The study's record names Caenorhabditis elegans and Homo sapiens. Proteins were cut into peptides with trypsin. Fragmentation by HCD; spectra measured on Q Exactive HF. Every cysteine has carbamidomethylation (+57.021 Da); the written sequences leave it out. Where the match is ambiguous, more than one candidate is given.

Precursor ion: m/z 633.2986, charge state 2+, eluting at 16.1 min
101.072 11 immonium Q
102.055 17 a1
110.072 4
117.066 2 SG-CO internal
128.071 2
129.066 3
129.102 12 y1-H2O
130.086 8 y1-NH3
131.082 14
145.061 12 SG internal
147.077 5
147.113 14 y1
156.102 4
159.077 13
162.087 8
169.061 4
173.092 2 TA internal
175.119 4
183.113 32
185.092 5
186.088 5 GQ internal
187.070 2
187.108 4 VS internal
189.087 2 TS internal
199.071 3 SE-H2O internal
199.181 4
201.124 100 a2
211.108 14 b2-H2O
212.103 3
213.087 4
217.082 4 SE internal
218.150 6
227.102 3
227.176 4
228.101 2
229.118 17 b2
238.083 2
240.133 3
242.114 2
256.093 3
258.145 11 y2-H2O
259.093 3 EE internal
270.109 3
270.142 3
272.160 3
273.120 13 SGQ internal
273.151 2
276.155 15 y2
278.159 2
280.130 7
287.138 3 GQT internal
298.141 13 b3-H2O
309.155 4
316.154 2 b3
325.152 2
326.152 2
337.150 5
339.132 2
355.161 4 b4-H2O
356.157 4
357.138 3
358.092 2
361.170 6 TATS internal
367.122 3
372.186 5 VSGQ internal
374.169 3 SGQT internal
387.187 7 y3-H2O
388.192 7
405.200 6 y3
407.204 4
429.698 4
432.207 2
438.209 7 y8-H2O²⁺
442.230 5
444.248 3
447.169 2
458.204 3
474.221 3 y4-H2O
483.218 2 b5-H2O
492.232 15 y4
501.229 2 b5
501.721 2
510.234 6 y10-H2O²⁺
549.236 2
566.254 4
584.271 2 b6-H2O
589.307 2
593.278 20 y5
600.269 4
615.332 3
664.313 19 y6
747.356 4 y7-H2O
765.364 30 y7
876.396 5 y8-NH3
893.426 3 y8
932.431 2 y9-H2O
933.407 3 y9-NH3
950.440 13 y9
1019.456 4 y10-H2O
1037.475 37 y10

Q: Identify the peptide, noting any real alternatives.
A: EVSGQTATSEEK
Reliability: 99%